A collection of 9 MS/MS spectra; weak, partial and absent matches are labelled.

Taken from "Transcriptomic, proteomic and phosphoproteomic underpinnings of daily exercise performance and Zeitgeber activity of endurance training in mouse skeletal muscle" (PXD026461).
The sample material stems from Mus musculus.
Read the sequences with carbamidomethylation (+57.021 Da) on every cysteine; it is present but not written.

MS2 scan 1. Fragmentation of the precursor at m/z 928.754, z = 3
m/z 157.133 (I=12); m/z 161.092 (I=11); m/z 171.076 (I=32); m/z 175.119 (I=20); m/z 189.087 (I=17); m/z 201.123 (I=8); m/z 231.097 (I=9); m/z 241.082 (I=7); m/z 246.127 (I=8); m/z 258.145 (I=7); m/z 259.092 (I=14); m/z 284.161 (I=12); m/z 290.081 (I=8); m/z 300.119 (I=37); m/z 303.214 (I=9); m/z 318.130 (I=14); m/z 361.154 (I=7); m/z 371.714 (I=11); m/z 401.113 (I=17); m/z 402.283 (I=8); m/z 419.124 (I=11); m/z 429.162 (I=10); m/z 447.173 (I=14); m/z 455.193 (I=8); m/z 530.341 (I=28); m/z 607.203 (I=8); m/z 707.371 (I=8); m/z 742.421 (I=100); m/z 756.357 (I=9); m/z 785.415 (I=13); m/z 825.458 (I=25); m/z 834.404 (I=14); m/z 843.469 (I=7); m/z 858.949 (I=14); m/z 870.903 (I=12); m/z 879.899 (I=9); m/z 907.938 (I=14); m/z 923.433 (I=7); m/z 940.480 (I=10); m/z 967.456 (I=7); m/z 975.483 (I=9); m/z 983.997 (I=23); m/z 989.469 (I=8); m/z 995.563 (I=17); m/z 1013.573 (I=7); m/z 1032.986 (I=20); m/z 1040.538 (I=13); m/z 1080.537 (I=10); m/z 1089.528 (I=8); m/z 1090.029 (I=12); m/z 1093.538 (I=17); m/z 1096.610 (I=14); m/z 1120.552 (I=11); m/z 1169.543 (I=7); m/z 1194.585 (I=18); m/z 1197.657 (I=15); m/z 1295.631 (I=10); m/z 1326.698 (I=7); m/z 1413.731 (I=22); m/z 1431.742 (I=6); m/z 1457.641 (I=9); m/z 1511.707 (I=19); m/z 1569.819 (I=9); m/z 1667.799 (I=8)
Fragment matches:
  175.119 y1
  303.214 y2
  402.283 y3
  530.341 y4
  742.421 y6
  371.714 y6^2+
  923.433 y7
  1093.538 y9
  1194.585 y10
  1295.631 y11
  1511.707 y13
  756.357 y13^2+
  1667.799 y15
  834.404 y15^2+
  907.938 y16^2+
  989.469 y17^2+
  1032.986 y18^2+
  1089.528 y19^2+
  1169.543 y20^2+
  189.087 b2
  318.130 b3
  447.173 b4
  607.203 b5
  825.458 y7-98
  995.563 y9-98
  1096.610 y10-98
  1197.657 y11-98
  1326.698 y12-98
  1413.731 y13-98
  707.371 y13-98^2+
  1569.819 y15-98
  785.415 y15-98^2+
  858.949 y16-98^2+
  940.480 y17-98^2+
  983.997 y18-98^2+
  1040.538 y19-98^2+
  1120.552 y20-98^2+
  171.076 b2-18
  300.119 b3-18
  429.162 b4-18
  161.092 a2
  201.123 int. LS
  231.097 int. TE
  241.082 int. EE-18
  259.092 int. EE
  290.081 int. EC
  361.154 int. CLS
  401.113 int. EEC-18
  419.124 int. EEC
  455.193 int. SYFG
  1090.029 y19^2+ M+1
Best candidate: STEECLSYFGVSETTGLT(+79.97)PDQVKR
Confidence: 99%
Intensity explained: 87% | Protein match: Sarcoplasmic/endoplasmic reticulum calcium ATPase 1 (Atp2a1, Q8R429) | Residues: 8-31 | Protein's organism: Mus musculus

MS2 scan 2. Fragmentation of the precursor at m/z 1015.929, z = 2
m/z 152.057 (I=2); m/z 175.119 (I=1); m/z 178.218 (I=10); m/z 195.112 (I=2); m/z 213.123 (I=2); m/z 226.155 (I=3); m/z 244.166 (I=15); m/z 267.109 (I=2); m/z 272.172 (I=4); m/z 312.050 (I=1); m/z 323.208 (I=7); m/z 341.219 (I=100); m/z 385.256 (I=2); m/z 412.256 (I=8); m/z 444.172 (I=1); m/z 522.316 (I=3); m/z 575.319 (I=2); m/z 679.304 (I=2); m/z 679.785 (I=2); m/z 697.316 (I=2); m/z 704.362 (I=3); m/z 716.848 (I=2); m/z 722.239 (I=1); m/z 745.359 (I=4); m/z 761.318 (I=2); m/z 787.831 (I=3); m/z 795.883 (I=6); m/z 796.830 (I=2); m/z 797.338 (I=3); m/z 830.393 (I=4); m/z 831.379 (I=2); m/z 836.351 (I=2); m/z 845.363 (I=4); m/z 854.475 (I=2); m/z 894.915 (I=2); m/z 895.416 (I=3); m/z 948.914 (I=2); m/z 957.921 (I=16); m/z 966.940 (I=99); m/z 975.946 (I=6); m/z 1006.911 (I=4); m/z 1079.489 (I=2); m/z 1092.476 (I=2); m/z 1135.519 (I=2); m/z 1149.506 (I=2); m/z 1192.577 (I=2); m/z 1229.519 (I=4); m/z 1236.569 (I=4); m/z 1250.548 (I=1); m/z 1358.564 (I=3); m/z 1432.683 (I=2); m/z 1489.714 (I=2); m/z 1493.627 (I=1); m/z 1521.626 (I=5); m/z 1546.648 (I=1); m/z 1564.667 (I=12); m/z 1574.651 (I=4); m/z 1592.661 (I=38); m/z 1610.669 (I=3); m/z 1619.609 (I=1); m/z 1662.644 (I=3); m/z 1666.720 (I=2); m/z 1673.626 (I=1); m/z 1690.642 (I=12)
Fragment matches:
  244.166 y2
  341.219 y3
  412.256 y4
  575.319 y5
  704.362 y6
  1135.519 y9
  1236.569 y10
  1432.683 y12
  716.848 y12^2+
  1489.714 y13
  745.359 y13^2+
  795.883 y14^2+
  1619.609 b14
  1690.642 b15
  226.155 y2-18
  323.208 y3-18
  830.393 y15-98^2+
  894.915 y16-98^2+
  444.172 b5-98
  697.316 b8-98
  1229.519 b12-98
  1358.564 b13-98
  679.785 b13-98^2+
  1521.626 b14-98
  761.318 b14-98^2+
  1592.661 b15-98
  1673.626 b15-17
  796.830 b15-98^2+
  845.363 b16-98^2+
  1662.644 a15
  966.940 precursor-98^2+
  195.112 int. PP
  895.416 y16-98^2+ M+1
Best candidate: GSES(+79.97)TGPVTCRDEYAPPK
Confidence: 95%
Intensity explained: 78% | Protein match: Titin (Ttn, A2ASS6) | Residues: 30817-30834 | Protein's organism: Mus musculus

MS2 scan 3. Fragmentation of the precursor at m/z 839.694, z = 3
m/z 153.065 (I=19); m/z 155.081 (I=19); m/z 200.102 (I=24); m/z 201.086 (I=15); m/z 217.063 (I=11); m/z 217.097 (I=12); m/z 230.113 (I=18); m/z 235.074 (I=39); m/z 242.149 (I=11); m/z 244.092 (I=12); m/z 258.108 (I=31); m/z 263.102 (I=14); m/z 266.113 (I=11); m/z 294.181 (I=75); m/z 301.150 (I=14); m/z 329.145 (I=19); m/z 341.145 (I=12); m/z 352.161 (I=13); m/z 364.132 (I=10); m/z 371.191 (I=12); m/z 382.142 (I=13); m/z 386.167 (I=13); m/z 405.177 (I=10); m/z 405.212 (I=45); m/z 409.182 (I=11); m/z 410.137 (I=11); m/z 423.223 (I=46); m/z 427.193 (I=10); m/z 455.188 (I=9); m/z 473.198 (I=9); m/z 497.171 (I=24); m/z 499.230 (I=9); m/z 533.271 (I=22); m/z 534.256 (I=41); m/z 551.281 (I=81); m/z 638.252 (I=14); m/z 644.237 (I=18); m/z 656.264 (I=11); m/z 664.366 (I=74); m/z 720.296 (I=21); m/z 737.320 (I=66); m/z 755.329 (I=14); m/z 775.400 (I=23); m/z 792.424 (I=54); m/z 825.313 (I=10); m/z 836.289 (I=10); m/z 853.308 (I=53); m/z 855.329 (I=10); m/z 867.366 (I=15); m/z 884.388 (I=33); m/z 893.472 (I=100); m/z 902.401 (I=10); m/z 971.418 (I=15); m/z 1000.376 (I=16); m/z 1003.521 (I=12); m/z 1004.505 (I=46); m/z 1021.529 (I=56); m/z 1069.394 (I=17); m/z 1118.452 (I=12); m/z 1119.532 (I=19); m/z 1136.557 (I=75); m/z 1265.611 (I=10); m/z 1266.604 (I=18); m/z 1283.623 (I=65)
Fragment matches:
  294.181 y2
  423.223 y3
  551.281 y4
  664.366 y5
  792.424 y6
  893.472 y7
  1021.529 y8
  1136.557 y9
  1283.623 y10
  200.102 b3
  329.145 b4
  386.167 b5
  473.198 b6
  853.308 b9
  1000.376 b10
  405.212 y3-18
  533.271 y4-18
  534.256 y4-17
  775.400 y6-17
  1003.521 y8-18
  1004.505 y8-17
  1119.532 y9-17
  1265.611 y10-18
  1266.604 y10-17
  455.188 b6-18
  656.264 b8-98
  755.329 b9-98
  836.289 b9-17
  902.401 b10-98
  1069.394 b11-18
  301.150 a4
  825.313 a9
  201.086 int. AE
  217.063 int. SM(+15.99)-18
  230.113 int. QT
  235.074 int. SM(+15.99)
  242.149 int. QI
  244.092 int. DQ
  258.108 int. QE
  263.102 int. FD
  364.132 int. FSM(+15.99)-18
  371.191 int. IQE
  382.142 int. FSM(+15.99)
  405.177 int. QEF
  410.137 int. M(+15.99)FD
  497.171 int. SM(+15.99)FD
Best candidate: AGAEGSS(+79.97)NVFSM(+15.99)FDQTQIQEFK
Confidence: 75%
Other candidates: AGAEGS(+79.97)SNVFSM(+15.99)FDQTQIQEFK (25%)
Too few site-determining ions to place the modification firmly.
Protein match: Myosin regulatory light chain 11 (Myl11, P97457) | Residues: 10-31 | Protein's organism: Mus musculus

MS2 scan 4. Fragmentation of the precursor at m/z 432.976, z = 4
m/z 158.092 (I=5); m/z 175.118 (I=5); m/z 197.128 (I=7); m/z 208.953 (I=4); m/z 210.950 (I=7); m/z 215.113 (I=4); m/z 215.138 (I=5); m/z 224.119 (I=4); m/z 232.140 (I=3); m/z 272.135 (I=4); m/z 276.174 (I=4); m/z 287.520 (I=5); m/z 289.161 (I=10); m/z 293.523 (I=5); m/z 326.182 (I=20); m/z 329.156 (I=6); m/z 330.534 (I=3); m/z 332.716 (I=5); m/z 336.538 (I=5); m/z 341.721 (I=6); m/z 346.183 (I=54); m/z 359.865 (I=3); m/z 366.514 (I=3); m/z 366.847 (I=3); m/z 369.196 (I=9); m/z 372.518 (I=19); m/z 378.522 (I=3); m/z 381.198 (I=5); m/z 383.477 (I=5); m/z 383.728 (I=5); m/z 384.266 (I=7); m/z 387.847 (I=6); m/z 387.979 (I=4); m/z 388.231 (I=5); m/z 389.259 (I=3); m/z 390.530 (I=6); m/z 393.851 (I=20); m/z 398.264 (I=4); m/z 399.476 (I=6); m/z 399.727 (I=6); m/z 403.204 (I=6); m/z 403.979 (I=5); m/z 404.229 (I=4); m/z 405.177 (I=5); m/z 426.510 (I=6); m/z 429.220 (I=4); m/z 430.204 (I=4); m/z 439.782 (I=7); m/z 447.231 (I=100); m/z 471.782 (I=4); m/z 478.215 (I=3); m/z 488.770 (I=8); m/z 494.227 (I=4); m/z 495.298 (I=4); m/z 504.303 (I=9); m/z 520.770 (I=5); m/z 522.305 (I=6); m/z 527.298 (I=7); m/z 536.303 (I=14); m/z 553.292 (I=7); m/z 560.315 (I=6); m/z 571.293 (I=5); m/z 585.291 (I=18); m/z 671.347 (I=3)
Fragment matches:
  175.118 y1
  232.140 y2
  289.161 y3
  346.183 y4
  447.231 y5
  224.119 y5^2+
  560.315 y6
  520.770 b8^2+
  585.291 b9^2+
  390.530 b9^3+
  158.092 y1-17
  215.113 y2-17
  272.135 y3-17
  329.156 y4-17
  429.220 y5-18
  430.204 y5-17
  671.347 y7-18
  341.721 b6-98^2+
  398.264 b7-98^2+
  471.782 b8-98^2+
  536.303 b9-98^2+
  197.128 int. LT-18
  215.138 int. LT
Best candidate: RKSS(+79.97)KLIM(+15.99)ELTGGGR
Confidence: 55%
Other candidates: RKS(+79.97)SKLIM(+15.99)ELTGGGR (40%)
Too few site-determining ions to place the modification firmly.
Protein match: Myozenin-1 (Myoz1, Q9JK37) | Residues: 13-27 | Protein's organism: Mus musculus

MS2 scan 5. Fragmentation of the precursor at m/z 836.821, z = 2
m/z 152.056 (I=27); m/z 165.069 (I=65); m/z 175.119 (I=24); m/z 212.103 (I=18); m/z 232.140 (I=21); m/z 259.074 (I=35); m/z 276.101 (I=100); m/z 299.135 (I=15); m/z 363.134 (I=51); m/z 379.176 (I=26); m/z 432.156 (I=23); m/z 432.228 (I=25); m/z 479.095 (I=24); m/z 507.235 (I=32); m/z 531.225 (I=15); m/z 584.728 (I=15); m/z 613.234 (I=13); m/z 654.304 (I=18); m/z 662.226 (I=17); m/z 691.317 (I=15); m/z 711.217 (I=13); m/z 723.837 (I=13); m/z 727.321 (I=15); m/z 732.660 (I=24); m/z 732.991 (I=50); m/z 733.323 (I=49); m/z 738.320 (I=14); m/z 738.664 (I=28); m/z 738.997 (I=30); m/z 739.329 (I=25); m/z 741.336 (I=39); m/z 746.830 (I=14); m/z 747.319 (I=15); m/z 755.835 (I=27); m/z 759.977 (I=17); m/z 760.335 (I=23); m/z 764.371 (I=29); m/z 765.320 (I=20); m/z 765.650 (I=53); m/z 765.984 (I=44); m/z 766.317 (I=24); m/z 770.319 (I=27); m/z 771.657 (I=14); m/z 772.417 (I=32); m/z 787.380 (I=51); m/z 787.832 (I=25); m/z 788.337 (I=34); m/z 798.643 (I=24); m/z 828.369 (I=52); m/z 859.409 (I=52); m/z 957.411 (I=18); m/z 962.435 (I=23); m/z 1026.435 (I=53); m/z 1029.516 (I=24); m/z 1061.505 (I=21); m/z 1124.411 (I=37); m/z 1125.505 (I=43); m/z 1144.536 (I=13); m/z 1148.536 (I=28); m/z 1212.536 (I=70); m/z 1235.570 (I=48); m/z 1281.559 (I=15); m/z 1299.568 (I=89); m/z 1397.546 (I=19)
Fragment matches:
  175.119 y1
  232.140 y2
  379.176 y3
  507.235 y4
  654.304 y5
  741.336 y6
  828.369 y7
  957.411 y8
  1124.411 y9
  1397.546 y12
  276.101 b2
  363.134 b3
  764.371 y7-64
  1026.435 y9-98
  1125.505 y10-98
  1212.536 y11-98
  1299.568 y12-98
  212.103 b2-64
  259.074 b2-17
  299.135 b3-64
  432.156 b4-18
  531.225 b5-18
  787.832 precursor-98^2+
  788.337 precursor-98^2+ M+1
Best candidate: M(+15.99)QSSVS(+79.97)ESSFQM(+15.99)GR
Confidence: 99%
Intensity explained: 45% | Protein match: Synaptopodin-2 (Synpo2, Q91YE8) | Residues: 538-551 | Protein's organism: Mus musculus

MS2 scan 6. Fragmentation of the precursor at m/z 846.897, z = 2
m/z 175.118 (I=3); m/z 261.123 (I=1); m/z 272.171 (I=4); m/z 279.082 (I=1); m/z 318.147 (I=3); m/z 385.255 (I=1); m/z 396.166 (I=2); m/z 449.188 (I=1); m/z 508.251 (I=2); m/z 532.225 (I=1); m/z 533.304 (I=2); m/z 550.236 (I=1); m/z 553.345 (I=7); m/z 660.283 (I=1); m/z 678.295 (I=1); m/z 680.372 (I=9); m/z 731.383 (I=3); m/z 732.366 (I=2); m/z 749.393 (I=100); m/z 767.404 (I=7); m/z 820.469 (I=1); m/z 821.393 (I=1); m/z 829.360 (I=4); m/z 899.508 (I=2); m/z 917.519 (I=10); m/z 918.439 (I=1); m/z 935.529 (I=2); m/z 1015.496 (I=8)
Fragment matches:
  175.118 y1
  272.171 y2
  385.255 y3
  553.345 y5
  821.393 y7
  918.439 y8
  1015.496 y9
  508.251 y9^2+
  318.147 b3
  449.188 b4
  550.236 b5
  678.295 b6
  820.469 y8-98
  917.519 y9-98
  532.225 b5-18
  660.283 b6-18
Best candidate: VAM(+15.99)MTQPPST(+79.97)PALPR
Confidence: 60%
Other candidates: VAM(+15.99)MTQPPS(+79.97)TPALPR (30%); VAMM(+15.99)TQPPST(+79.97)PALPR (5%)
Too few site-determining ions to place the modification firmly.
Protein match: Ryanodine receptor 1 (Ryr1, E9PZQ0) | Residues: 1397-1411 | Protein's organism: Mus musculus

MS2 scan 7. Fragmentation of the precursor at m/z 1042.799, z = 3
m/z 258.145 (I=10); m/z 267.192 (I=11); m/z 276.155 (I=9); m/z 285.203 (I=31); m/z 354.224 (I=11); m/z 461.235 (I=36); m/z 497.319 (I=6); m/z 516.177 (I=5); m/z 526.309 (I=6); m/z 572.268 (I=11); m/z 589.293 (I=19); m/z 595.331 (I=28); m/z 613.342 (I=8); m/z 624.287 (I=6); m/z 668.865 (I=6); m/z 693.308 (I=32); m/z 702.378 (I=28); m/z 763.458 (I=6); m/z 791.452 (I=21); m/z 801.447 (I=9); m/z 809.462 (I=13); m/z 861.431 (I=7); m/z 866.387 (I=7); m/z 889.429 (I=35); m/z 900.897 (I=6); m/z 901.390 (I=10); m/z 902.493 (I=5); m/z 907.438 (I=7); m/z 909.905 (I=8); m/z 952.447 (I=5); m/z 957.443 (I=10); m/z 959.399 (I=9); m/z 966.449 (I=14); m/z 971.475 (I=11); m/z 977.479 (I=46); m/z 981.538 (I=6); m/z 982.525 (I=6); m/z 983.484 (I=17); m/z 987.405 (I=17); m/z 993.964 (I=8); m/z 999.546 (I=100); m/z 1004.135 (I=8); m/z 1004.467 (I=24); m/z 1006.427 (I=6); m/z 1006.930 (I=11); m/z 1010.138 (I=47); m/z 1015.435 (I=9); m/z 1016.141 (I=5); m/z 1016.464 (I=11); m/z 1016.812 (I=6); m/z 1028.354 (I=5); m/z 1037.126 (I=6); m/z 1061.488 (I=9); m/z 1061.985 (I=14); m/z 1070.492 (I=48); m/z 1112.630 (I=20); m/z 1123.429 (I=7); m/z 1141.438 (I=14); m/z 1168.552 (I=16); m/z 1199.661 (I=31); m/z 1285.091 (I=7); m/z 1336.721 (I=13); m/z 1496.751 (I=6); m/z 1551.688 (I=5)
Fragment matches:
  276.155 y2
  461.235 y4
  589.293 y5
  702.378 y6
  801.447 y7
  902.493 y8
  999.546 y9
  1112.630 y10
  1199.661 y11
  1336.721 y12
  668.865 y12^2+
  1496.751 y13
  1070.492 y18^2+
  1168.552 y20^2+
  285.203 b2
  624.287 b5
  987.405 b8
  258.145 y2-18
  572.268 y5-17
  981.538 y9-18
  982.525 y9-17
  1061.488 y18-18^2+
  1061.985 y18-17^2+
  267.192 b2-18
  354.224 b3-98
  526.309 b5-98
  693.308 b6-98
  889.429 b8-98
  1015.435 b17-98^2+
  959.399 a8
  1010.138 precursor-98^3+
  1037.126 precursor-17^3+
  516.177 int. PCEE
Best candidate: RKS(+79.97)TAS(+79.97)PVPCEEQCHSLPTVLQGQEK
Confidence: 85%
Other candidates: RKST(+79.97)AS(+79.97)PVPCEEQCHSLPTVLQGQEK (15%)
Too few site-determining ions to place the modification firmly.
Intensity explained: 64% | Protein match: Junction-mediating and -regulatory protein (Jmy, Q9QXM1) | Residues: 699-724 | Protein's organism: Mus musculus

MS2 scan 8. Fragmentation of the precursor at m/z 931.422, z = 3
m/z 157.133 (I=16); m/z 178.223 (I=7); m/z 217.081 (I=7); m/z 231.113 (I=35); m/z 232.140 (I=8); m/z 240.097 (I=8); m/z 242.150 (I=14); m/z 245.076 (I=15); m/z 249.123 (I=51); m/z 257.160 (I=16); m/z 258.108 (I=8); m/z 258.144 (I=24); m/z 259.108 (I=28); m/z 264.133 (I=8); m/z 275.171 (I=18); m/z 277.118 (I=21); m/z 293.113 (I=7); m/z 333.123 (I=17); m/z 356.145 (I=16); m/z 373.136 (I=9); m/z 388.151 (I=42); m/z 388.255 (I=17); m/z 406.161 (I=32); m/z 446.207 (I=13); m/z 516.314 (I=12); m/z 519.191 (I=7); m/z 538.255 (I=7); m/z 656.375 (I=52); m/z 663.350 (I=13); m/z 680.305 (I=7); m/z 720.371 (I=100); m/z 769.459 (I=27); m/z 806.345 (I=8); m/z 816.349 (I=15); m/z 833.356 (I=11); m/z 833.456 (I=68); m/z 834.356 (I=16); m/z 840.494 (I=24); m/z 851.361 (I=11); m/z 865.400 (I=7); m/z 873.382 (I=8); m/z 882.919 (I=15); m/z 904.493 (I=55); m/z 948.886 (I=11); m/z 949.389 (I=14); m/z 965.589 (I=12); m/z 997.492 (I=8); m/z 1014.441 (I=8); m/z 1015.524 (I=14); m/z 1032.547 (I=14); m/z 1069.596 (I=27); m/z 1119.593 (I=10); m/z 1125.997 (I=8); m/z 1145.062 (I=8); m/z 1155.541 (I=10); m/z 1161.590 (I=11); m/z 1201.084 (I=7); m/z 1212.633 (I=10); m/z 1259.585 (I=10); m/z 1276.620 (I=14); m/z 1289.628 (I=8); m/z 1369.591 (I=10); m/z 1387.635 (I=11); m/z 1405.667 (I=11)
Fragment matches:
  275.171 y2
  388.255 y3
  516.314 y4
  663.350 y5
  720.371 y6
  833.456 y7
  904.493 y8
  1032.547 y9
  1161.590 y10
  1276.620 y11
  1405.667 y12
  277.118 b2
  406.161 b3
  851.361 b7
  257.160 y2-18
  258.144 y2-17
  656.375 y6-64
  769.459 y7-64
  840.494 y8-64
  1015.524 y9-17
  1212.633 y11-64
  1145.062 y20-98^2+
  259.108 b2-18
  388.151 b3-18
  519.191 b4-18
  833.356 b7-18
  1289.628 b11-98
  1369.591 b11-18
  249.123 a2
  217.081 int. ED-28
  240.097 int. EQ-18
  242.150 int. LQ
  245.076 int. ED
  258.108 int. EQ
  333.123 int. MSN
  373.136 int. DEQ
  446.207 int. MSNL
Best candidate: EFEMSNLQS(+79.97)KIEDEQALGM(+15.99)QLQK
Confidence: 95%
Intensity explained: 72%

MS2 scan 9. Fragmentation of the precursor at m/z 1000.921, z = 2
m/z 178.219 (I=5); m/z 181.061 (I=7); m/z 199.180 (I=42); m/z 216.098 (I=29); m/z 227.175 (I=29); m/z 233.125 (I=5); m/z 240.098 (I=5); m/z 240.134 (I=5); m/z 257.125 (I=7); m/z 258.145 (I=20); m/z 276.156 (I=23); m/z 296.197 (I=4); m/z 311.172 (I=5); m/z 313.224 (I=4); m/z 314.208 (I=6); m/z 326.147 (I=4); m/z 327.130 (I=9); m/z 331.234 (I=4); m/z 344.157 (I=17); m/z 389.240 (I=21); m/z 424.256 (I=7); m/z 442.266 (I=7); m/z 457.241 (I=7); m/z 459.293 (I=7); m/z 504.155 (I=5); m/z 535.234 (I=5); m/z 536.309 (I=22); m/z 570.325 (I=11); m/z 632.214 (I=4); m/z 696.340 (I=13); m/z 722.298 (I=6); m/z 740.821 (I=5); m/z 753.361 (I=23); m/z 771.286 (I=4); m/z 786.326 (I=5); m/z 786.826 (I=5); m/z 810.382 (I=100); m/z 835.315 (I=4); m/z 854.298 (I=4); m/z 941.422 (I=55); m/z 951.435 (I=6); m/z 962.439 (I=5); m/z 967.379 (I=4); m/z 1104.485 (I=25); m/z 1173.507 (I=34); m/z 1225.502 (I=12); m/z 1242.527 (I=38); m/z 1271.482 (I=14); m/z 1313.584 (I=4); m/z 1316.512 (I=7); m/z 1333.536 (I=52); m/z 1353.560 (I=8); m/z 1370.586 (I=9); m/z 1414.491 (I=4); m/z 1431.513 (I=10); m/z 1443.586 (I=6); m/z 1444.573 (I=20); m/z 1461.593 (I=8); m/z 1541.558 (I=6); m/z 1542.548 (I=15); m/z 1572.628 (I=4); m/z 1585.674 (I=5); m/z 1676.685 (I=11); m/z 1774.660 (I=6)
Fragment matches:
  276.156 y2
  389.240 y3
  536.309 y4
  696.340 y5
  753.361 y6
  810.382 y7
  941.422 y8
  1104.485 y9
  1271.482 y10
  1431.513 y11
  1774.660 y14
  227.175 b2
  314.208 b3
  442.266 b4
  570.325 b5
  258.145 y2-18
  1173.507 y10-98
  1333.536 y11-98
  1414.491 y11-17
  1461.593 y12-98
  1541.558 y12-18
  1542.548 y12-17
  771.286 y12-18^2+
  835.315 y13-18^2+
  1676.685 y14-98
  296.197 b3-18
  424.256 b4-18
  962.439 b8-98
  199.180 a2
  216.098 int. SQ
  257.125 int. QQ
  326.147 int. SQQ-18
  344.157 int. SQQ
  457.241 int. LSQQ
Best candidate: LLSQQCS(+79.97)YMGGCFLEK
Confidence: 99%
Intensity explained: 75% | Protein match: Sarcalumenin (Srl, Q7TQ48) | Residues: 414-429 | Protein's organism: Mus musculus